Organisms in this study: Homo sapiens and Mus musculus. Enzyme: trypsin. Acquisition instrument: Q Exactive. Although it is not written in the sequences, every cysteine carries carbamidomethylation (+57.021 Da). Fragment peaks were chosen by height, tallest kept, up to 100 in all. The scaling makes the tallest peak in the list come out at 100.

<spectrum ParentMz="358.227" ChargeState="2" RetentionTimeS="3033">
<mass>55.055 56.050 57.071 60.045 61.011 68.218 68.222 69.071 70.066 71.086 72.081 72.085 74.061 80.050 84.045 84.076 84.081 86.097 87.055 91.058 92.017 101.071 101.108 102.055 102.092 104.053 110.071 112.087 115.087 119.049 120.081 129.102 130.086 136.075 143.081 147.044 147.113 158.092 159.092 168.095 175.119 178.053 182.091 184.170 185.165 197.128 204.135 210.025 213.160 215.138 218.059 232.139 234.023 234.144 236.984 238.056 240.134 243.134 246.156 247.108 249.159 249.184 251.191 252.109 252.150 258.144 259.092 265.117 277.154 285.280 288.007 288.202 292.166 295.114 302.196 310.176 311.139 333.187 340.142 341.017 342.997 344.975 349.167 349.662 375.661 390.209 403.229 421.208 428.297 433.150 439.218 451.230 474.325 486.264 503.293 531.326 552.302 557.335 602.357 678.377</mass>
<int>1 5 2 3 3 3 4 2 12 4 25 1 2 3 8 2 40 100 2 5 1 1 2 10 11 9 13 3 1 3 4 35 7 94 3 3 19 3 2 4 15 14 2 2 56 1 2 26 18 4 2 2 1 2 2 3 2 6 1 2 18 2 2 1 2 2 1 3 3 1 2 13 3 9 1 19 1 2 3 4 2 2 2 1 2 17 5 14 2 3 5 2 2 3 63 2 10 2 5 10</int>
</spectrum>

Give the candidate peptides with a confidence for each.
{"LVLGSAR": "very high, 99%"}

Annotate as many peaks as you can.
60.045 (S immonium); 72.081 (V immonium); 86.097 (L/I immonium); 112.087 (R-NH3 immonium); 158.092 (y(1)-NH3); 175.119 (y(1)); 185.165 (a(2)); 213.160 (b(2)); 240.134 (int LGS-H2O); 246.156 (y(2)); 252.150 (y(5)^2); 258.144 (int LGS); 333.187 (y(3)); 390.209 (y(4)); 486.264 (y(5)-NH3); 503.293 (y(5)); 602.357 (y(6))

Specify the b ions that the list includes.
b2.

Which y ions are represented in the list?
y1, y2, y3, y4, y5 and y6.